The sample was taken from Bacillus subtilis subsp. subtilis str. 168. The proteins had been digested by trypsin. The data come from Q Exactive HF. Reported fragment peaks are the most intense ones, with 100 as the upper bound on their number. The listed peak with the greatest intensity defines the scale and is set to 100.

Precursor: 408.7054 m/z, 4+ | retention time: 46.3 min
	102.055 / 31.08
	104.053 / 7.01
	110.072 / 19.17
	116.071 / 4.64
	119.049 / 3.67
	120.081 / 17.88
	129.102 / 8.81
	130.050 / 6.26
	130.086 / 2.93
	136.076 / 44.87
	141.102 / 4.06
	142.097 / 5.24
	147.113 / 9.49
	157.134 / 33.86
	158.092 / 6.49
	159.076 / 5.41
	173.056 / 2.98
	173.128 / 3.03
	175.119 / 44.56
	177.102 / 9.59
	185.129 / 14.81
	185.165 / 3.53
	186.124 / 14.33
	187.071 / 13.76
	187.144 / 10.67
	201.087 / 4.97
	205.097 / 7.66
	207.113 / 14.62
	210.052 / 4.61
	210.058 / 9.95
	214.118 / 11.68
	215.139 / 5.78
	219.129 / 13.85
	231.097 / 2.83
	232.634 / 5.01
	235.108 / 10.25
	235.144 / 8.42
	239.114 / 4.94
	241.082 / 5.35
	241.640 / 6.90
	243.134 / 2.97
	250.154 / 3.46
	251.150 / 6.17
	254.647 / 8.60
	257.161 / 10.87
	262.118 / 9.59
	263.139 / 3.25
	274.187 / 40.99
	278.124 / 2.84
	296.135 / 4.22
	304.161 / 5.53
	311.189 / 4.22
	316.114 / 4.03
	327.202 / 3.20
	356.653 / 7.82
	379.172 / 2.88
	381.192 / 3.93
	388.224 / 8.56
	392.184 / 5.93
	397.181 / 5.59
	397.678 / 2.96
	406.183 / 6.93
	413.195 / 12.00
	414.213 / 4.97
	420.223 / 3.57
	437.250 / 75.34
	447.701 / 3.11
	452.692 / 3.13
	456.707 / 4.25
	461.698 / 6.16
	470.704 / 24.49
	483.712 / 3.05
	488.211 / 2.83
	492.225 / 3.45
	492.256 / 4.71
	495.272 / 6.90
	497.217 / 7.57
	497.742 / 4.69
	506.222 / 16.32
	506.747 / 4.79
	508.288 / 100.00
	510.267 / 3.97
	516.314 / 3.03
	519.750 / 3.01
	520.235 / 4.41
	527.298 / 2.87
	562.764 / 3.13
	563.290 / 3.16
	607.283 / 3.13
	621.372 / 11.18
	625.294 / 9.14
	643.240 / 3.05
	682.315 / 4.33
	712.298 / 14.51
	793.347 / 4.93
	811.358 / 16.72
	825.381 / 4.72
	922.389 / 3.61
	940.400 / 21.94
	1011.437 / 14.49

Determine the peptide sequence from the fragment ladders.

The precursor m/z of 408.7054 at charge 4+ translates to a neutral mass of 1630.792 Da.

y-ion ladder, read starting at the C-terminus, from H2O plus a proton (19.018):
y1 175.119: +156.101 = R
y2 274.187: +99.068 = V
y3 437.250: +163.063 = Y
y4 508.288: +71.038 = A
y5 621.372: +113.084 = L/I
Remainder from the last y ion to MH+: 1010.43 = an unresolved gap

b ladder (N-terminus first), start = proton (1.007):
b2 159.076: +158.069 = possibly A + S, or G + T (order not shown)
b3 296.135: +137.059 = H
b4 397.181: +101.046 = T
b5 510.267: +113.086 = L/I
b6 625.294: +115.027 = D
b7 682.315: +57.021 = G
b8 811.358: +129.043 = E
b9 940.400: +129.042 = E
b10 1011.437: +71.037 = A

These steps get as far as {158.069}HTLDGEEALAYVR, leaving the gaps open. Read L as L or I.

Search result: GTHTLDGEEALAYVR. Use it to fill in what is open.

GT accounts for the 158.069 gap (calc. 158.069).
Peptide mass: 1630.795 Da (calculated).

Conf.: high, 99%
Annotated peaks: y4 = 508.288 | y3 = 437.250 | imm Y = 136.076 | y1 = 175.119 | y2 = 274.187 | AL-CO internal = 157.134 | imm E = 102.055 | b9²⁺ = 470.704 | b9 = 940.400 | imm H = 110.072 | b8 = 811.358 | b10²⁺ = 506.222 | AL internal = 185.129 | AY-CO internal = 207.113 | b10 = 1011.437 | y3²⁺ = 219.129 | GE internal = 187.071 | y5 = 621.372 | y2-NH3 = 257.161 | TL-CO internal = 187.144 | AY internal = 235.108 | b6 = 625.294 | y4²⁺ = 254.647 | YV-CO internal = 235.144 | b10-H2O²⁺ = 497.217 | b8²⁺ = 406.183 | y1-NH3 = 158.092 | b9-H2O²⁺ = 461.698 | TL internal = 215.139 | b4 = 397.181 | b2 = 159.076 | EA internal = 201.087 | TH internal = 239.114 | b8-H2O = 793.347 | b5-H2O = 492.256 | b7 = 682.315 | b3 = 296.135 | y5²⁺ = 311.189 | GEE internal = 316.114 | b5 = 510.267 | b9-H2O = 922.389 | y3-NH3 = 420.223 | YV internal = 263.139 | b6-H2O = 607.283 | b11²⁺ = 562.764 | DG internal = 173.056 | b4-H2O = 379.172 | b3-H2O = 278.124